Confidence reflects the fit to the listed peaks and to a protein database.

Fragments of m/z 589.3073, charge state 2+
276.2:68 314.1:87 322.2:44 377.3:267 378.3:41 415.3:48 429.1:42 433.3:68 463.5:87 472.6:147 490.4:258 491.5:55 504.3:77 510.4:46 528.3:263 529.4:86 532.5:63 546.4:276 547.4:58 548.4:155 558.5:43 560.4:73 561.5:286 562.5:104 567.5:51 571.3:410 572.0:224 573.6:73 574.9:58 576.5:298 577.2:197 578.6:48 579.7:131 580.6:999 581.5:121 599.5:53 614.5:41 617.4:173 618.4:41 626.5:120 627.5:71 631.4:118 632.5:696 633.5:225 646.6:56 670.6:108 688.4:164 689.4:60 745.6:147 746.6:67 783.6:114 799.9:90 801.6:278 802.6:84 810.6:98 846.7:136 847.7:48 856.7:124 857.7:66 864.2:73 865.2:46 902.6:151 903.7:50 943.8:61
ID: DSETIAAITTR, near certain, 99%
Formula: C48H84N14O20 | Calculated monoisotopic mass: 1176.5986 Da | Error: +1.2 ppm | Backbone bonds with an ion: 7 of 10 | Measured neutral mass: 1176.600 Da
Peak assignments:
276.2 68 y2
314.1 87 ?
322.2 44 ?
377.3 267 y3
378.3 41 y3 isotope
415.3 48 b4-H2O
429.1 42 ?
433.3 68 b4
463.5 87 ?
472.6 147 ?
490.4 258 y4
491.5 55 y4 isotope
504.3 77 ?
510.4 46 ?
528.3 263 b5-H2O
529.4 86 b5-H2O isotope
532.5 63 ?
546.4 276 b5
547.4 58 b5 isotope
548.4 155 ?
558.5 43 ?
560.4 73 ?
561.5 286 y5
562.5 104 y5 isotope
567.5 51 ?
571.3 410 ?
572.0 224 ?
573.6 73 ?
574.9 58 ?
576.5 298 ?
577.2 197 ?
578.6 48 ?
579.7 131 ?
580.6 999 precursor-H2O^2+
581.5 121 ?
599.5 53 b6-H2O
614.5 41 y6-H2O
617.4 173 b6
618.4 41 b6 isotope
626.5 120 ?
627.5 71 ?
631.4 118 ?
632.5 696 y6
633.5 225 y6 isotope
646.6 56 ?
670.6 108 ?
688.4 164 b7
689.4 60 b7 isotope
745.6 147 y7
746.6 67 y7 isotope
783.6 114 b8-H2O
799.9 90 ?
801.6 278 b8
802.6 84 b8 isotope
810.6 98 ?
846.7 136 y8
847.7 48 y8 isotope
856.7 124 ?
857.7 66 ?
864.2 73 ?
865.2 46 ?
902.6 151 b9
903.7 50 b9 isotope
943.8 61 ?

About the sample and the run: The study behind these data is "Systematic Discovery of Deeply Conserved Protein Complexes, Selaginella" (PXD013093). The sample derives from Selaginella moellendorffii. Experimental condition: run type: fraction series; material: green tissue; extract: native protein extract, size exclusion chromatography; fraction: SEC fraction 05. Digested with trypsin. Spectrometer: Orbitrap Fusion Lumos. MS2 resolution: low (0.5 m/z tolerance).